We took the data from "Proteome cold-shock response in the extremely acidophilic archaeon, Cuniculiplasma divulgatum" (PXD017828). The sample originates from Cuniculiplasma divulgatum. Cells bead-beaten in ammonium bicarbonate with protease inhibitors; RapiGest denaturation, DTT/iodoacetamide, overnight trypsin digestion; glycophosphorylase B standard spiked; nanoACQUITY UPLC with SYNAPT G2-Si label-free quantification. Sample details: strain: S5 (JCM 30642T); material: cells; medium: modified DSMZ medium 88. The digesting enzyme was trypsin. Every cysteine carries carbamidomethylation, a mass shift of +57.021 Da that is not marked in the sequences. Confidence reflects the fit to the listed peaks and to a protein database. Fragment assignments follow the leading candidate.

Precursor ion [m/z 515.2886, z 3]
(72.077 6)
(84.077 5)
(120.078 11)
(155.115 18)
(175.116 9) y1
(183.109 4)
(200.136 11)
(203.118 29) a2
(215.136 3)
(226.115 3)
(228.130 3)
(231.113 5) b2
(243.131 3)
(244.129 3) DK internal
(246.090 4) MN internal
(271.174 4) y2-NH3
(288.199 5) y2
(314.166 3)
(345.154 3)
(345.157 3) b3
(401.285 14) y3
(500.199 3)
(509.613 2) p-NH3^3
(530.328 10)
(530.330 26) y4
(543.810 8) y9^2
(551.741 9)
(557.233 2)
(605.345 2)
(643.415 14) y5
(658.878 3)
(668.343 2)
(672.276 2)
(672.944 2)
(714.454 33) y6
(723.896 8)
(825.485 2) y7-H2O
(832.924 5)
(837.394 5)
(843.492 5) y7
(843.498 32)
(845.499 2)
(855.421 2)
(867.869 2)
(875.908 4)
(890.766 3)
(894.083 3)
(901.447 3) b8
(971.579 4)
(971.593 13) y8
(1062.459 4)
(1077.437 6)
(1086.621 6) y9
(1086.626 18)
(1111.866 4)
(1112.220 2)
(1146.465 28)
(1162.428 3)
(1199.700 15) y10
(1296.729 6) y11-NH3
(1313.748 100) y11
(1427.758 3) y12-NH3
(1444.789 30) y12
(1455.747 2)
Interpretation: VMNLDKEALEILR, probability 99%
Cleavages seen: 12 of 12
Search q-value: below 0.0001
Protein's organism: Cuniculiplasma divulgatum
Precursor neutral mass: 1542.844 Da
Residues the ladder does not order: none